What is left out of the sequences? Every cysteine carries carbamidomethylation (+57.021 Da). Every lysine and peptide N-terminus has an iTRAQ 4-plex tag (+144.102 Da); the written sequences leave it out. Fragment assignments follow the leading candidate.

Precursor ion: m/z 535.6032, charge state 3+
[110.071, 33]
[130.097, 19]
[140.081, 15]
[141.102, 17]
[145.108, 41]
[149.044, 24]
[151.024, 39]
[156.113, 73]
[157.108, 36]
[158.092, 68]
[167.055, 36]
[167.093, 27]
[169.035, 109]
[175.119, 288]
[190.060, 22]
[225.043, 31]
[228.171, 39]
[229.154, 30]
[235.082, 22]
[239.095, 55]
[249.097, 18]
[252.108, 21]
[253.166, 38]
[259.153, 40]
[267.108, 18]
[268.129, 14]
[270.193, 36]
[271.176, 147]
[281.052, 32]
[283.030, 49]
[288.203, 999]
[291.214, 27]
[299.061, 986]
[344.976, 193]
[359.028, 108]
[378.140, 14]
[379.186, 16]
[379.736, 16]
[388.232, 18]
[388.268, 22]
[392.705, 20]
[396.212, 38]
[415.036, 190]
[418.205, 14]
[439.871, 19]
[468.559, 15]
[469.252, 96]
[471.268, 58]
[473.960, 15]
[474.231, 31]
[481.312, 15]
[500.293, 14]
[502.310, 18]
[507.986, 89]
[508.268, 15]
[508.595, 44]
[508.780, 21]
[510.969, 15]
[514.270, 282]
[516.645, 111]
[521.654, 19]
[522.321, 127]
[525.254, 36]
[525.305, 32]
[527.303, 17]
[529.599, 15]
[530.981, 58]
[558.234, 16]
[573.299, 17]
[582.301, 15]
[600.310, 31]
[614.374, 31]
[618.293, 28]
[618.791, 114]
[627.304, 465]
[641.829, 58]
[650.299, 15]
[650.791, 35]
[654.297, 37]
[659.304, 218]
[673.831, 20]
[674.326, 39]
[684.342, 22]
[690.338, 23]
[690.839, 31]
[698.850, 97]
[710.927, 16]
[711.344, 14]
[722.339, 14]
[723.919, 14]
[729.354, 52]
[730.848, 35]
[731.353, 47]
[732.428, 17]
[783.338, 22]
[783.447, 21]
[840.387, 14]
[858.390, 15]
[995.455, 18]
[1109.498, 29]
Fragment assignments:
| m/z | ion |
|---|---|
| 175.119 | y1 +R |
| 288.203 | y2 +L |
| 673.831 | y9 2+ |
| 259.153 | b1 +N |
| 396.212 | b2 +H |
| 525.254 | b3 +E |
| 654.297 | b4 +E |
| 783.338 | b5 +E |
| 659.304 | b8 2+ +M(ox)KD |
| 157.108 | y1-H2O |
| 158.092 | y1-NH3 |
| 270.193 | y2-H2O |
| 271.176 | y2-NH3 |
| 641.829 | y9-CH4SO 2+ |
| 379.186 | b2-NH3 |
| 650.299 | b8-H2O 2+ |
| 650.791 | b8-NH3 2+ |
| 514.270 | precursor-CH4SO 3+ |
| 529.599 | precursor-H2O 3+ |
| 110.071 | H immonium |
| 145.108 | tag ion |
Rank 1: NHEEEM(ox)KDLR
Conf.: 99%
PTMs: oxidation on M6
Calculated mass: 1603.7868 Da
Backbone bonds with an ion: 7 of 9
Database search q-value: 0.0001
Taxon: Homo sapiens
Measured neutral mass: 1603.788 Da
Stretches of unproven order: M6-D8

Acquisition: Sample: Homo sapiens. Pooled tissue disrupted in liquid nitrogen, lysed in 0.5% SDS/100 mM TEAB, BCA assay; serum pooled and depleted with MARS-14 column; iTRAQ labelling; LC-MS/MS on LTQ Orbitrap. Sample details: material: brain vessel tissue; groups in itraq mix: control and three intracranial aneurysm subgroups (pooled). Proteins were digested with trypsin. Spectra were acquired by HCD fragmentation; the instrument was LTQ Orbitrap.